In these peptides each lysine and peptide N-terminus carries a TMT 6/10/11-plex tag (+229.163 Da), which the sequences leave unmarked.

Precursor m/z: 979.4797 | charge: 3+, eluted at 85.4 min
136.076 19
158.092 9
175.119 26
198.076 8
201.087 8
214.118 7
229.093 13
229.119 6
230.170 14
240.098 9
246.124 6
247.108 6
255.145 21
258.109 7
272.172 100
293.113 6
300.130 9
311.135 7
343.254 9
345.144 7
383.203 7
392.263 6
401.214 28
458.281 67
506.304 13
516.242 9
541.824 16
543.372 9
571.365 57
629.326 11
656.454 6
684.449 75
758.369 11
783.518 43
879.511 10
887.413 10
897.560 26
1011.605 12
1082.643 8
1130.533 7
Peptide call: IDILVNNAAEQYECGSVEEIDEPR at M+1
Match probability: 0.98
Theoretical neutral mass: 2934.4120 Da | Bonds covered: 16 of 23 | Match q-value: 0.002 | Species: Pisum sativum | Measured neutral mass: 2935.417 Da (M+1 peak) | Order taken from the database: A9-C14, G15-V17
Annotated peaks: 136.076 (imm Y); 158.092 (y1-NH3); 175.119 (y1); 201.087 (internal-AE); 214.118 (internal-VN); 229.093 (internal-NN); 229.119 (internal-DI); 230.170 (intact tag); 240.098 (internal-EQ-H2O); 255.145 (y2-NH3); 258.109 (internal-EQ); 272.172 (y2); 293.113 (internal-YE); 300.130 (internal-NNA); 343.254 (b1); 383.203 (y3-H2O); 401.214 (y3); 458.281 (b2); 516.242 (y4); 543.372 (a3); 571.365 (b3); 629.326 (y5); 656.454 (a4); 684.449 (b4); 758.369 (y6); 783.518 (b5); 887.413 (y7); 897.560 (b6); 1011.605 (b7); 1082.643 (b8); 1130.533 (y10)

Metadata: The sample was prepared from Lathyrus oleraceus subsp. oleraceus. Experimental condition: material: seed protein isolate. The protease here was trypsin. These are HCD spectra acquired on Q Exactive.